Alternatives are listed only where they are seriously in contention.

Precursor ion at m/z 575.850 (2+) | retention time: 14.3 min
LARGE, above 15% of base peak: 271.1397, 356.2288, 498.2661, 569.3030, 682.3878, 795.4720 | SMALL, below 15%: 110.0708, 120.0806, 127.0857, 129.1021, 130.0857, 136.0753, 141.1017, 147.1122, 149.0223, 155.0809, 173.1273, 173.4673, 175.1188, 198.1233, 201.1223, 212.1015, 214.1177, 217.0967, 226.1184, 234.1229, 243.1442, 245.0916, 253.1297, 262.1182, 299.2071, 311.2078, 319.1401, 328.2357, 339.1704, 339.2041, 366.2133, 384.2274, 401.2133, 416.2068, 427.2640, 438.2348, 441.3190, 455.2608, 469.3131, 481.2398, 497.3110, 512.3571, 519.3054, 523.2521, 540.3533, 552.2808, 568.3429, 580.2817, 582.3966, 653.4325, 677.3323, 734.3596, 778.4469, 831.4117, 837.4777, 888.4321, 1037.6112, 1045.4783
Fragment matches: 175.1188 = y1 | 328.2357 = a2 | 339.2041 = b2-NH3 | 356.2288 = b2 | 401.2133 = y3 | 441.3190 = a3 | 469.3131 = b3 | 481.2398 = y4-NH3 | 498.2661 = y4 | 519.3054 = y8++ | 540.3533 = internal K(+114.04)IIA | 552.2808 = y5-NH3 | 569.3030 = y5 | 582.3966 = b4 | 653.4325 = b5 | 682.3878 = y6 | 778.4469 = y7-NH3 | 795.4720 = y7 | 1037.6112 = y8
Leading candidate: IK(+114.04)IIAPPER - 99%
Modified residues: a diglycine remnant of ubiquitin on K2
Molecular formula: C52H91N15O14
Bonds covered: 7 of 8
Measured neutral mass: 1149.685 Da

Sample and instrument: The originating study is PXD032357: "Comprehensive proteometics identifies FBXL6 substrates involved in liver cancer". Sample species: Mus musculus. Recorded for this sample: material: liver tissue; health: hepatocellular carcinoma. Digested with trypsin. The instrument was Orbitrap Fusion, and the fragmentation method was HCD.